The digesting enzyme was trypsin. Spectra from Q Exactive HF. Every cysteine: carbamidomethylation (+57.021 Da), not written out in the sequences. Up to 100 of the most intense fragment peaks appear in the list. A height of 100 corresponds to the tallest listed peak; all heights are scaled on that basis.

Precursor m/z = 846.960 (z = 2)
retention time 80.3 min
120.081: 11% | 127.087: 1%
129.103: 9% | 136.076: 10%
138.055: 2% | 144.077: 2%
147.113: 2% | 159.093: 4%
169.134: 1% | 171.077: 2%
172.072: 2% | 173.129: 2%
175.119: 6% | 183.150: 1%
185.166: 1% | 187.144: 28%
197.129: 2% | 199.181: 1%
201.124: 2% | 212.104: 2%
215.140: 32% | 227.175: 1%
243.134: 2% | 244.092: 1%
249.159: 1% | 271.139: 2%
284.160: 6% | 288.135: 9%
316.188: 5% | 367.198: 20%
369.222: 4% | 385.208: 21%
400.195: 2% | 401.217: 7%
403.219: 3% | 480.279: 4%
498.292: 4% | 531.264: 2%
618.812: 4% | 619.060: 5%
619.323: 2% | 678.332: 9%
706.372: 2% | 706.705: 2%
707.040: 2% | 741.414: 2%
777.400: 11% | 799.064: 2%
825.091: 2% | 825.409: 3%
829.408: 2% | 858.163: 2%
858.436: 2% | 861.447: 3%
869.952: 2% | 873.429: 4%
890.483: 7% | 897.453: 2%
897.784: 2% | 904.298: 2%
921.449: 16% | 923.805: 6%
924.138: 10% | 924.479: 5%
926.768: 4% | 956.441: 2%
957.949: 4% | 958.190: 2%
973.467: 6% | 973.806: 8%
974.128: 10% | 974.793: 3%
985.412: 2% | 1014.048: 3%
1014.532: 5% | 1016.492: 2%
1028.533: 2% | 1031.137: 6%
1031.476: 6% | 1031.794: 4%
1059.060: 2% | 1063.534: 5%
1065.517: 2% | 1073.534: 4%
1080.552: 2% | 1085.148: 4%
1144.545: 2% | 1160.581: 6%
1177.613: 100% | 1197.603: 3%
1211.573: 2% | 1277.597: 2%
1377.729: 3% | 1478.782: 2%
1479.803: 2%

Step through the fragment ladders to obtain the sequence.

Neutral mass 1691.905 Da (precursor m/z 846.960, 2+).

y-ion ladder, read starting at the C-terminus, from H2O plus a proton (19.018):
y1 175.119: +156.101 = R
y ion 531.264: +356.145 = a stretch that the mass alone does not identify
y ion 678.332: +147.068 = F
y ion 777.400: +99.068 = V
y ion 890.483: +113.083 = L/I
y ion 1080.552: +190.069 = W(+3.99)
y ion 1177.613: +97.061 = P
y ion 1377.729: +200.116 = a mass that would fit L/I + S, or T + V
y ion 1478.782: +101.053 = T
From the last y ion to the whole peptide (MH+): 214.13 = a mass that would fit L/I + T

Start at 1.007 (a proton) and follow the b series from the N-terminus:
b2 215.140: +214.133 = a mass that would fit L/I + T
b3 316.188: +101.048 = T
b4 403.219: +87.031 = S

b 403.219 plus y 1177.613 differs from the neutral mass plus two protons by 113.09 = L/I

Reading, N- to C-terminus: {214.133}TSLPW(kyn)LVF{356.145}R (unresolved stretches are given as masses). Any L could be I.

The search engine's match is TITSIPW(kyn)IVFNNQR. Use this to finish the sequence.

214.133 Da is TI, whose residues add up to 214.132.
356.145 Da is NNQ, whose residues add up to 356.144.
The peptide's calculated mass is 1691.900 Da.

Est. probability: 90%
Interpreted peaks: y1+ 175.119, y4+ 531.264, y5+ 678.332, y6+ 777.400, y7+ 890.483, y8+ 1080.552, y9+ 1177.613, y11+ 1377.729, y12+ 1478.782, b2+ 215.140, b3+ 316.188, b4+ 403.219, y3-NH3+ 400.195, y8-NH3+ 1063.534, y9-NH3+ 1160.581, b2-H2O+ 197.129, b4-H2O+ 385.208, b5-H2O+ 498.292, a2+ 187.144, int SI-CO 173.129, int SI 201.124, int PW(kyn) 288.135, int IPW(kyn) 401.217, immonium F 120.081, immonium W 159.093